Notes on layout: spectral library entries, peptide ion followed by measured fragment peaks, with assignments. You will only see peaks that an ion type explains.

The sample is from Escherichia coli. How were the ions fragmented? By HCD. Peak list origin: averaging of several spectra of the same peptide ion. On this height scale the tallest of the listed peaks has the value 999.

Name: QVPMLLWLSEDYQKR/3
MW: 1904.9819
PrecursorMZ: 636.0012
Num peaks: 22
136.077 999 Imm-Y
159.093 309 Imm-W
175.120 332 y1
200.141 848 a2
210.125 153 b2-H2O
228.136 217 b2
325.191 137 b3
342.187 499 int. PML
358.216 171 int. MLL
455.271 254 int. PMLL
594.342 172 y4
612.808 128 y9++
641.353 198 int. PMLLW
709.367 124 y5
725.890 123 y11++
791.418 117 y12++
838.412 127 y6
839.941 234 y13++
925.443 638 y7
1038.529 447 y8
1224.612 402 y9
1337.695 147 y10
Estimated probability: 0.99